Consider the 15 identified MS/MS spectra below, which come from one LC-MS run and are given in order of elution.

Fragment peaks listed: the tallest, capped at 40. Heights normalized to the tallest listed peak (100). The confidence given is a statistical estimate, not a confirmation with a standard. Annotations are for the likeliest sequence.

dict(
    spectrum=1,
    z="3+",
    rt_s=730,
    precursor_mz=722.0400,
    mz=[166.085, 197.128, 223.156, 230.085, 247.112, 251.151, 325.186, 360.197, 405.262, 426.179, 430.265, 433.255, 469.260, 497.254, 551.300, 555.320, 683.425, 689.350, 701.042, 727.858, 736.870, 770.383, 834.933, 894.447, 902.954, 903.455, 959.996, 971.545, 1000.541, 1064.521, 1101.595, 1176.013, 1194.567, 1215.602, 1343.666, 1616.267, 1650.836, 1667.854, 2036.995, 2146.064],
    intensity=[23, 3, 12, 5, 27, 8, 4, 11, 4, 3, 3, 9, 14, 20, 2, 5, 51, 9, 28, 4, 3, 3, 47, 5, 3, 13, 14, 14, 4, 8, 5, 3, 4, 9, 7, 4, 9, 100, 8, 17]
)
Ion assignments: y14 at 1667.85 | y6 at 683.43 | b2 at 247.11 | b4 at 497.25 | y8 at 971.55 | a4 at 469.26 | internal LH-CO at 223.16 | b3 at 360.20 | y10 at 1215.60 | b4-CH4SO at 433.26 | y14-NH3 at 1650.84 | internal LH at 251.15 | b9 at 1064.52 | y11 at 1343.67 | y15-NH3^2+ at 894.45 | y12-NH3^2+ at 727.86 | internal PVQ at 325.19 | y15^2+ at 902.95 | y4 at 430.27 | internal PV at 197.13
Candidate peptides:
1) VM[Oxidation]LHPVQQDEC[Carbamidomethyl]KPRPSVK, 99%
Formula: C92H154N28O28S2; Explained intensity: 61%; Bond coverage: 9 of 17; Protein match: Poly(A)+ RNA export protein (SMACR_05598, A0A8S8ZHL0); Observed mass: 2163.098 Da

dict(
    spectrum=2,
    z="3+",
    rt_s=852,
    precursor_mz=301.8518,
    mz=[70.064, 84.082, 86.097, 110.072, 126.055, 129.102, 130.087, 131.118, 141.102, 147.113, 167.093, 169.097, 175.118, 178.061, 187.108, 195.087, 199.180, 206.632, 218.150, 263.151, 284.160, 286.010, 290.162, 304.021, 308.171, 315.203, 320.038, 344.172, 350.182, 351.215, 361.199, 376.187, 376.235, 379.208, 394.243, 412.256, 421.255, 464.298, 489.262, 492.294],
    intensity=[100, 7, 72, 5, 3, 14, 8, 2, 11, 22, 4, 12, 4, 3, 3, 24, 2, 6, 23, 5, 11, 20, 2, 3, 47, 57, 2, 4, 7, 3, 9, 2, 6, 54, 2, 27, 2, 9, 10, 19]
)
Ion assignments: imm(P) at 70.06 | imm(L/I) at 86.10 | y3 at 315.20 | b4 at 379.21 | b3 at 308.17 | y4 at 412.26 | b2 at 195.09 | y2 at 218.15 | y1 at 147.11 | b5 at 492.29 | y1-H2O at 129.10 | internal PA at 169.10 | internal PA-CO at 141.10 | a5 at 464.30 | b4-H2O at 361.20 | y1-NH3 at 130.09 | imm(K-NH3) at 84.08 | y4^2+ at 206.63 | imm(H) at 110.07 | a2 at 167.09 | a4 at 351.22 | y4-H2O at 394.24 | b3-H2O at 290.16
Candidate peptides:
1) GHLALPPAK, 99%
Formula: C42H70N12O10; Explained intensity: 86%; Bond coverage: 7 of 8; Observed mass: 902.534 Da

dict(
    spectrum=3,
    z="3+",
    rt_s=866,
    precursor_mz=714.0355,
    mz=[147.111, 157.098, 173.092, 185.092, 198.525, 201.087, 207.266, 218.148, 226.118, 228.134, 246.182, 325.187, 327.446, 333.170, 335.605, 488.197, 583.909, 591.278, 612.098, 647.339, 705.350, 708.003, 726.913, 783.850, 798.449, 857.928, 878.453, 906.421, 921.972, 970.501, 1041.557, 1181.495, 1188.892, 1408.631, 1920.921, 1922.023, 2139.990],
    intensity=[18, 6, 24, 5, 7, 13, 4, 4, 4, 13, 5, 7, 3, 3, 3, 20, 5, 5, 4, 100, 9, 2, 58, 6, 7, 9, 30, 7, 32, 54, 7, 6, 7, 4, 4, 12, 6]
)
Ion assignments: y19^3+ at 647.34 | y14^2+ at 726.91 | y19^2+ at 970.50 | y18^2+ at 921.97 | y17^2+ at 878.45 | a2 at 173.09 | internal PSTSD at 488.20 | y1 at 147.11 | b2 at 201.09 | y19-H2O at 1922.02 | y10 at 1041.56 | y7 at 798.45 | internal VG at 157.10 | internal PS at 185.09
Candidate peptides:
1) AEPSTSDPSKVGSVHLKDGTK, 90%
Formula: C90H150N26O34; Explained intensity: 75%; Bond coverage: 7 of 20; Protein match: Rieske domain-containing protein (SMACR_09295, A0A8S9A1D5); Observed mass: 2139.085 Da

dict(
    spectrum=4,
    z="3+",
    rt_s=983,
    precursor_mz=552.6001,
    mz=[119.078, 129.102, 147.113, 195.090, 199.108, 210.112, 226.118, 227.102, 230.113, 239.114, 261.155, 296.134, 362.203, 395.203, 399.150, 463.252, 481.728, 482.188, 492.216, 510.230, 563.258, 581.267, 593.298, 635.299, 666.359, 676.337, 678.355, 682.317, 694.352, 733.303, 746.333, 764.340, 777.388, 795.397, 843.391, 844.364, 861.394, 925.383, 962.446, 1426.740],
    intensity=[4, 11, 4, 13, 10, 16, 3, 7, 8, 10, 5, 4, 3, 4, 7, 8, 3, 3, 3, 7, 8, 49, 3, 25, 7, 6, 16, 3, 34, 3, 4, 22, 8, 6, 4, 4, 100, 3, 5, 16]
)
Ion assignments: y8 at 861.39 | b6 at 581.27 | b7 at 694.35 | y6 at 635.30 | y7 at 764.34 | internal HG at 195.09 | y1-H2O at 129.10 | b2 at 239.11 | internal TP at 199.11 | y4 at 463.25 | b6-H2O at 563.26 | b8-H2O at 777.39 | a7 at 666.36 | internal PE at 227.10 | b5 at 510.23 | internal PEGD at 399.15 | b7-H2O at 676.34 | b8 at 795.40 | y9 at 962.45 | y2 at 261.16 | y7-H2O at 746.33 | b3 at 296.13 | y8-H2O at 843.39 | y1 at 147.11 | y8-NH3 at 844.36 | b4 at 395.20 | y9^2+ at 481.73 | y3 at 362.20 | b5-H2O at 492.22
Candidate peptides:
1) THGVDAITPEGDTTNK, 99%
Formula: C68H110N20O28; Explained intensity: 83%; Bond coverage: 13 of 15; Protein match: Structural maintenance of chromosomes protein (SMACR_01999, A0A8S8ZS30); Observed mass: 1654.778 Da

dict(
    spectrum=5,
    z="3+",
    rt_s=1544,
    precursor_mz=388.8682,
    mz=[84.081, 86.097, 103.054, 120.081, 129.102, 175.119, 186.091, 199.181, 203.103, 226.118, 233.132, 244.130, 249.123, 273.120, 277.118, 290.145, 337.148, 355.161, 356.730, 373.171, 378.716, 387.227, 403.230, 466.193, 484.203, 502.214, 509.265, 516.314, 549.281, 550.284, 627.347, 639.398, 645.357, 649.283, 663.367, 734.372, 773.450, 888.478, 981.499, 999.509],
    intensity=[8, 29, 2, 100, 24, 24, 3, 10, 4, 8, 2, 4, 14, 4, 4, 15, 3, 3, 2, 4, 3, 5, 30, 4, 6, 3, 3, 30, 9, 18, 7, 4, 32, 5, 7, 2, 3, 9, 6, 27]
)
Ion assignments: imm(F) at 120.08 | y5 at 645.36 | y4 at 516.31 | y3 at 403.23 | imm(L/I) at 86.10 | y8-H2O at 999.51 | y1 at 175.12 | y2 at 290.15 | a2 at 249.12 | y7 at 888.48 | imm(K-NH3) at 84.08 | y5-H2O at 627.35 | y6^2+ at 387.23 | b5 at 649.28 | internal DK at 244.13 | b2 at 277.12 | y2-NH3 at 273.12 | b6-NH3^2+ at 373.17 | y8^2+ at 509.27 | y6-NH3^2+ at 378.72 | y6 at 773.45 | internal EDKE at 502.21
Candidate peptides:
1) FEDKELLDR, 99%
Formula: C51H81N13O18; Explained intensity: 76%; Bond coverage: 8 of 8; Protein match: DUF1989 domain-containing protein (SMACR_08626, A0A8S8ZF91); Observed mass: 1163.583 Da

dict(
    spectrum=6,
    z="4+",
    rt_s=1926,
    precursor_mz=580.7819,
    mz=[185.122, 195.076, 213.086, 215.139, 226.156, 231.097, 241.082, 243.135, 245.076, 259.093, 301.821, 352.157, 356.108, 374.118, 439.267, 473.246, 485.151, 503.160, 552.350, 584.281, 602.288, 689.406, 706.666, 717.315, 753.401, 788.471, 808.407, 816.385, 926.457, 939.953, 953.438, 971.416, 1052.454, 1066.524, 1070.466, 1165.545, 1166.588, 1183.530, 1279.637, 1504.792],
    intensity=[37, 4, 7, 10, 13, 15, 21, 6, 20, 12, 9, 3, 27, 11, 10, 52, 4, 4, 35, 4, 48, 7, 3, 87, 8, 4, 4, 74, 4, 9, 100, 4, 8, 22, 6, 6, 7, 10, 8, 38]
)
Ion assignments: y8 at 953.44 | y6 at 717.32 | y7 at 816.39 | y4 at 473.25 | y5 at 602.29 | y13 at 1504.79 | internal PKNVI at 552.35 | internal EED-H2O at 356.11 | y9 at 1066.52 | internal EE-H2O at 241.08 | internal ED at 245.08 | internal EE-CO at 231.10 | internal PK at 226.16 | internal EE at 259.09 | internal EED at 374.12 | internal PKNV at 439.27 | internal LE-CO at 215.14 | y11 at 1279.64 | internal PKNVIH at 689.41 | internal LE at 243.14 | y5-H2O at 584.28 | internal EEDE at 503.16 | y14-H2O^2+ at 808.41
Candidate peptides:
1) ALEEDEEPKNVIHVDEPNSR, 90%
Formula: C97H154N28O38; Explained intensity: 82%; Bond coverage: 8 of 19; Protein match: Altered inheritance of mitochondria protein 21 (SMACR_03393, A0A8S8ZTY2); Observed mass: 2319.098 Da

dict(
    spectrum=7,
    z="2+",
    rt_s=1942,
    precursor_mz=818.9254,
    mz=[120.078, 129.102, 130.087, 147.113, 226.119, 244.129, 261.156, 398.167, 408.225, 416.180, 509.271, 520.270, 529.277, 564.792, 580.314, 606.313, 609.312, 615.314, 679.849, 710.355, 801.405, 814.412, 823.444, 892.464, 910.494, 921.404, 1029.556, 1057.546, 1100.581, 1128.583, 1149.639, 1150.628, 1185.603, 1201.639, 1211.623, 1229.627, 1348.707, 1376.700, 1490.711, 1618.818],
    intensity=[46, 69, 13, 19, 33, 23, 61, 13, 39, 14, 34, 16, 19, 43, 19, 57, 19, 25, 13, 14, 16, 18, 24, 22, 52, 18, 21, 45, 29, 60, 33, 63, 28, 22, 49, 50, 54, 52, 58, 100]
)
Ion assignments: y1-H2O at 129.10 | y2 at 261.16 | b10 at 1128.58 | b11-H2O^2+ at 606.31 | a12 at 1348.71 | b12 at 1376.70 | b11 at 1229.63 | b11-H2O at 1211.62 | b9 at 1057.55 | b10^2+ at 564.79 | y3 at 408.23 | y4 at 509.27 | a10 at 1100.58 | b11^2+ at 615.31 | b7 at 823.44 | y2-NH3 at 244.13 | b8-H2O at 892.46 | a11 at 1201.64 | a9 at 1029.56 | y1 at 147.11 | b9^2+ at 529.28 | y5 at 580.31 | b5 at 609.31 | y7 at 814.41 | b9-H2O^2+ at 520.27 | b6 at 710.36 | b12-H2O^2+ at 679.85 | y1-NH3 at 130.09
Candidate peptides:
1) ISHRDTLSFATFNK, 99%
Formula: C73H113N21O22; Explained intensity: 66%; Bond coverage: 8 of 13; Protein match: Uncharacterized protein (SMACR_01351, A0A8S8ZR45); Observed mass: 1635.836 Da

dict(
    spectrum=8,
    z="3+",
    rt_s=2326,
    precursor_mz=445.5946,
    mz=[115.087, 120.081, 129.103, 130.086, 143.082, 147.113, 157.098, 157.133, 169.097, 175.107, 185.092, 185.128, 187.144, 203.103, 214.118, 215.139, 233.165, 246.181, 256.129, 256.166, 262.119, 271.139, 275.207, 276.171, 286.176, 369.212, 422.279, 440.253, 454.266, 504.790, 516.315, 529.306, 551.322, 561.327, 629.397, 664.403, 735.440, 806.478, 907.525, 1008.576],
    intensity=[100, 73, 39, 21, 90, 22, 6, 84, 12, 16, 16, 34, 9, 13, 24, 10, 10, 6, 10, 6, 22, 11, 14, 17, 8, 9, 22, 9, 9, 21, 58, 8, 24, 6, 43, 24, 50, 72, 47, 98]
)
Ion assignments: a2 at 115.09 | y9 at 1008.58 | b2 at 143.08 | internal AI-CO at 157.13 | imm(F) at 120.08 | y7 at 806.48 | y6 at 735.44 | y8 at 907.53 | y1-H2O at 129.10 | internal AI at 185.13 | b3 at 214.12 | y4 at 551.32 | y5 at 664.40 | y3 at 422.28 | y1 at 147.11 | y1-NH3 at 130.09 | y9^2+ at 504.79 | internal FK at 276.17 | internal TT-CO at 175.11 | internal TT-H2O at 185.09 | y2 at 275.21 | internal TT at 203.10 | internal IT at 215.14 | internal IT-CO at 187.14 | y8^2+ at 454.27 | internal AIT at 286.18 | y10^2+ at 561.33 | internal AAI at 256.17
Candidate peptides:
1) AAAITTAALEFKK, 99%
Formula: C61H103N15O18; Explained intensity: 83%; Bond coverage: 11 of 12; Protein match: Carnitine O-acetyltransferase, mitochondrial (SMACR_01845, A0A8S9A5W8); Observed mass: 1333.762 Da

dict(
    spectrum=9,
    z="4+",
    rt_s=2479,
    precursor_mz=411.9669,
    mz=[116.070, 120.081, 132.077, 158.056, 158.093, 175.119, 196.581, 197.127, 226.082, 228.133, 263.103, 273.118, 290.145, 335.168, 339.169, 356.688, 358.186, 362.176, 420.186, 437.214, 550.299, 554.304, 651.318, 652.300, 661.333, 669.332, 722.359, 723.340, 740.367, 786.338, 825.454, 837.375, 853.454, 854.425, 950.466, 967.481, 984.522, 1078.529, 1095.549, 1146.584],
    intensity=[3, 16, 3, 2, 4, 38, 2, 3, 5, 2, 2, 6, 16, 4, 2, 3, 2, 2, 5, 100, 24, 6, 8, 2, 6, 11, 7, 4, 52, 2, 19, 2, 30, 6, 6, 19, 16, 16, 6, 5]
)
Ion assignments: y3 at 437.21 | b7 at 740.37 | y1 at 175.12 | b8 at 853.45 | y4 at 550.30 | a8 at 825.45 | y2 at 290.15 | imm(F) at 120.08 | b10-NH3 at 1078.53 | b6 at 669.33 | b6-H2O at 651.32 | b7-H2O at 722.36 | b5 at 554.30 | b9-NH3 at 950.47 | y2-NH3 at 273.12 | b10 at 1095.55 | y5-NH3 at 661.33 | y3-NH3 at 420.19 | y1-NH3 at 158.09 | b7-NH3 at 723.34 | b6^2+ at 335.17 | b6-NH3 at 652.30 | internal FD at 263.10 | internal LN at 228.13 | b7-NH3^2+ at 362.18
Candidate peptides:
1) KRGPDDALNQLFDR, 99%
Formula: C70H113N23O23; Explained intensity: 84%; Bond coverage: 8 of 13; Protein match: Defective in cullin neddylation protein (SMACR_02077, A0A8S8ZXG9); Observed mass: 1643.838 Da

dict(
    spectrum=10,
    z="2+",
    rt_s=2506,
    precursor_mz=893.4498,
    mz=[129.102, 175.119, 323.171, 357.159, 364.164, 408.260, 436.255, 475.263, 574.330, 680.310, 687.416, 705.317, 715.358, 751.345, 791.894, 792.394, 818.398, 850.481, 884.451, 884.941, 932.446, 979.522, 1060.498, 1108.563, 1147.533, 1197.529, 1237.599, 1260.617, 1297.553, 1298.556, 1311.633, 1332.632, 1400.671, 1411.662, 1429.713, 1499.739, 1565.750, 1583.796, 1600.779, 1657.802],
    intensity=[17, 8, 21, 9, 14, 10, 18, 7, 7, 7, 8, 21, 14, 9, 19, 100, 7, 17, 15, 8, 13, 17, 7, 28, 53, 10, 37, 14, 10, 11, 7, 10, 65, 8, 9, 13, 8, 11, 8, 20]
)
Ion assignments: y11 at 1400.67 | y10 at 1237.60 | y9 at 1108.56 | y14 at 1657.80 | y13-H2O^2+ at 791.89 | y8 at 979.52 | y7 at 850.48 | p-H2O^2+ at 884.45 | y12 at 1499.74 | p-NH3^2+ at 884.94 | y13 at 1600.78 | y6 at 687.42 | y1 at 175.12 | y4 at 475.26 | y5 at 574.33 | b11 at 1311.63
Candidate peptides:
1) KGTVYEEEYLVNSVR, 90%
Formula: C79H124N20O27; Explained intensity: 41%; Bond coverage: 12 of 14; Protein match: Elongator complex protein 1 (SMACR_06237, A0A8S8ZUJ7); Observed mass: 1784.885 Da

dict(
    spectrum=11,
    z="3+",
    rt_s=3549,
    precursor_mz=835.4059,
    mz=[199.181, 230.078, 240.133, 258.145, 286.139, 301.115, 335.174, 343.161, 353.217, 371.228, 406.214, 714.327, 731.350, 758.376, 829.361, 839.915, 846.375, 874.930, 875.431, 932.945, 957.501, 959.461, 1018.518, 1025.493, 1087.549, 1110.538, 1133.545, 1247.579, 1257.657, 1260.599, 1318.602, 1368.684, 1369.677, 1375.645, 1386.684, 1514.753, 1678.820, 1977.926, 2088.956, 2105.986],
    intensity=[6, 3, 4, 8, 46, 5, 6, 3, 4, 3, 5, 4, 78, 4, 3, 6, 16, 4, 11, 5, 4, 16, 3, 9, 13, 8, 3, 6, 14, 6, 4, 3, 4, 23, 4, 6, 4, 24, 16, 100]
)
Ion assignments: y20 at 2105.99 | y7 at 731.35 | b3 at 286.14 | y18 at 1977.93 | y20-NH3 at 2088.96 | y8 at 846.38 | y9 at 959.46 | y12 at 1257.66 | y10 at 1087.55 | a3 at 258.15 | y3 at 335.17 | y14 at 1514.75 | y4 at 406.21 | internal AND at 301.12 | y16^2+ at 874.93 | y13-NH3 isotope at 1369.68 | y7-NH3 at 714.33 | y13-NH3 at 1368.68 | internal ND at 230.08 | y8-NH3 at 829.36
Candidate peptides:
1) GDLLGANDAYEQGLKIDPNNAGMK, 99%
Formula: C106H170N30O38S; Explained intensity: 76%; Bond coverage: 12 of 23; Protein match: STI1 domain-containing protein (SMACR_01394, A0A8S8ZUE7); Observed mass: 2503.196 Da

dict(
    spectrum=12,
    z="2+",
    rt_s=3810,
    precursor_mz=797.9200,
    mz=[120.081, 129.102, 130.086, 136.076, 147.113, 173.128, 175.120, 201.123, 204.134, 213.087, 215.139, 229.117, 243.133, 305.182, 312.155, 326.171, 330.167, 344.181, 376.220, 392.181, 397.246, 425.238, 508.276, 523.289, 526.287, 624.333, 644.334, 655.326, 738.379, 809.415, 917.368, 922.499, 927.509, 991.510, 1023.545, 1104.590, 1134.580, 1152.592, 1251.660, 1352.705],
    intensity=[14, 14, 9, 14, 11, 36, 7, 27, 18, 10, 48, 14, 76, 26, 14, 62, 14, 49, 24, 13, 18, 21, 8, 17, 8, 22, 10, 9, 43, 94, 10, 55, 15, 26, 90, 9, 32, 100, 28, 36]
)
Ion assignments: y11 at 1152.59 | y8 at 809.42 | y10 at 1023.55 | b2 at 243.13 | b3-H2O at 326.17 | y9 at 922.50 | b3 at 344.18 | a2 at 215.14 | y7 at 738.38 | y13 at 1352.71 | internal TV-CO at 173.13 | y11-H2O at 1134.58 | y12 at 1251.66 | internal TV at 201.12 | y3 at 305.18 | y4 at 376.22 | y6 at 624.33 | b4-H2O at 425.24 | y2 at 204.13 | y5 at 523.29 | internal ETV at 330.17 | internal ETV-H2O at 312.16 | y1-H2O at 129.10 | internal VE at 229.12 | imm(F) at 120.08 | y1 at 147.11 | b6-H2O at 655.33 | y1-NH3 at 130.09
Candidate peptides:
1) LETVETLANTFATGK, 99%
Formula: C70H115N17O25; Explained intensity: 87%; Bond coverage: 13 of 14; Protein match: Putative signalling cascade component (pro40, Q6KCN9); Observed mass: 1593.825 Da

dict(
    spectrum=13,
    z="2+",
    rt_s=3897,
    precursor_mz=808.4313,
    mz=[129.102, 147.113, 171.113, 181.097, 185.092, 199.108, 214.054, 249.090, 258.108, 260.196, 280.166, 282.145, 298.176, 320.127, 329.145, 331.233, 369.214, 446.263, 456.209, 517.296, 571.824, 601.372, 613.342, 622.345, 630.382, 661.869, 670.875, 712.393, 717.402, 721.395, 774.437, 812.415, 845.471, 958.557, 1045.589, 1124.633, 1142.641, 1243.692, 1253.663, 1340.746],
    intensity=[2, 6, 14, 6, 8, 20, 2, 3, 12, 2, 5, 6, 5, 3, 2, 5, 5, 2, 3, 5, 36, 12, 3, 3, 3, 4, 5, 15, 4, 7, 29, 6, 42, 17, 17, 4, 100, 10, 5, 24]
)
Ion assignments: y12 at 1142.64 | y9 at 845.47 | y12^2+ at 571.82 | y8 at 774.44 | y14 at 1340.75 | internal TP at 199.11 | y10 at 958.56 | y11 at 1045.59 | y15-H2O^2+ at 712.39 | internal TP-CO at 171.11 | b3-H2O at 258.11 | y13 at 1243.69 | internal PS at 185.09 | y15^2+ at 721.40 | y1 at 147.11 | internal TP-H2O at 181.10 | internal PSI-H2O at 280.17 | y14^2+ at 670.88 | internal PSIA at 369.21 | internal PSI at 298.18 | y3 at 331.23 | y5 at 517.30 | y12-H2O at 1124.63 | y14-H2O^2+ at 661.87 | y13-H2O^2+ at 613.34 | y13^2+ at 622.35 | y6 at 630.38 | b5-H2O at 456.21 | y1-H2O at 129.10 | y2 at 260.20 | y4 at 446.26
Candidate peptides:
1) SSTPTPSIAGSLADALK, 99%
Formula: C69H118N18O26; Explained intensity: 91%; Bond coverage: 14 of 16; Protein match: Myosin-1 (SMACR_05008, A0A8S8ZZM2); Observed mass: 1614.848 Da

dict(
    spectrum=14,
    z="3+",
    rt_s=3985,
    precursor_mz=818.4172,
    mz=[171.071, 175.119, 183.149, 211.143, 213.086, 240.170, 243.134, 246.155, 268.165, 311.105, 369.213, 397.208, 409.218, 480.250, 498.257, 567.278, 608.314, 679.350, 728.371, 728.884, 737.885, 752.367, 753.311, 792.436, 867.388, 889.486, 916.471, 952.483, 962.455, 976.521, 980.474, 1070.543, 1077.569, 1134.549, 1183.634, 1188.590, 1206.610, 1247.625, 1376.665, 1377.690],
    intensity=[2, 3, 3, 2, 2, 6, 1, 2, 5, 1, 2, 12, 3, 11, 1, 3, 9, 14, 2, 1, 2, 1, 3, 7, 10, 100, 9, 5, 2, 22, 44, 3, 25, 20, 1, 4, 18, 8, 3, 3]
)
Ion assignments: y8 at 889.49 | b8 at 980.47 | y10 at 1077.57 | y9 at 976.52 | b10 at 1134.55 | y11 at 1206.61 | y6 at 679.35 | internal PGIE at 397.21 | y4 at 480.25 | b7 at 867.39 | y5 at 608.31 | b8-CH4SO at 916.47 | b11 at 1247.63 | y7 at 792.44 | a8 at 952.48 | internal IPG at 268.17 | y11-H2O at 1188.59 | b10-CH4SO at 1070.54 | b12 at 1376.67 | y3 at 409.22 | y1 at 175.12 | internal SPLA at 369.21 | b2-NH3 at 211.14 | y2 at 246.16 | b8-H2O at 962.46 | b6 at 752.37 | internal IE at 243.13 | internal YM[Oxidation] at 311.11 | internal PGIET at 498.26 | b11-CH4SO at 1183.63
Candidate peptides:
1) KVYM[Oxidation]VDDIPGIETSPLAQAYAR, 99%
Formula: C109H173N27O35S; Explained intensity: 93%; Bond coverage: 15 of 21; Protein match: MGS-like domain-containing protein (SMACR_05730, A0A8S8ZBR0); Observed mass: 2452.230 Da

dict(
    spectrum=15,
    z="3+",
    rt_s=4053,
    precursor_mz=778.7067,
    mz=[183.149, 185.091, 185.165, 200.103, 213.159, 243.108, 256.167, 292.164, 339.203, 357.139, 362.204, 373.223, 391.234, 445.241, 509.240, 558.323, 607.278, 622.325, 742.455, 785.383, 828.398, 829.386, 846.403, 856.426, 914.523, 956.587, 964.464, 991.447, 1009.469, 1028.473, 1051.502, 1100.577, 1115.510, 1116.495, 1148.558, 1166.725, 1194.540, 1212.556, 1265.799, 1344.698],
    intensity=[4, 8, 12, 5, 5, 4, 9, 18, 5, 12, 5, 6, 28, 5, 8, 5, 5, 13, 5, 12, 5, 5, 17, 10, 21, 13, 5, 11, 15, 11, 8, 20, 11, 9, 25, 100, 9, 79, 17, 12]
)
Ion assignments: y11 at 1212.56 | y11-CH4SO at 1148.56 | b9 at 846.40 | b10 at 1009.47 | y5 at 622.33 | y6 at 785.38 | internal PSGD at 357.14 | y9 at 1028.47 | y10 at 1115.51 | y7 at 856.43 | y11-H2O at 1194.54 | y4 at 509.24 | y10-CH4SO at 1051.50 | b9-H2O at 828.40 | b9-NH3 at 829.39 | y5-CH4SO at 558.32 | y3 at 362.20 | y4-CH4SO at 445.24 | b3 at 243.11
Candidate peptides:
1) GQGALGYAQYLPSGDAYLM[Oxidation]NTK, 99%
Formula: C103H156N26O34S; Explained intensity: 45%; Bond coverage: 11 of 21; Protein match: AAA+ ATPase domain-containing protein (SMACR_07050, A0A8S8ZTJ7); Observed mass: 2333.098 Da

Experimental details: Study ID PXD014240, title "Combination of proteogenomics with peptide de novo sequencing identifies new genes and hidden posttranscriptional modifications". The specimen is from Sordaria macrospora. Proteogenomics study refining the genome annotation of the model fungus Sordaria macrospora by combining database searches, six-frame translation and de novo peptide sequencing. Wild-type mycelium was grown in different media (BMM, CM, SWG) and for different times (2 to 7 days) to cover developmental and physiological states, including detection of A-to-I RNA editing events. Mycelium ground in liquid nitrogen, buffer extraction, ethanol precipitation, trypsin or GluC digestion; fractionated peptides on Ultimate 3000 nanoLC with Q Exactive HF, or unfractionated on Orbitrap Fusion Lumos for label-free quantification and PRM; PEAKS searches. The sample: strain: R19027 (wild type); genotype: wild type; genome: PRJNA391581; material: mycelium; time: 7 days; medium: BMM liquid medium; method: trypsin digestion, pH 8. Digestion was done with trypsin.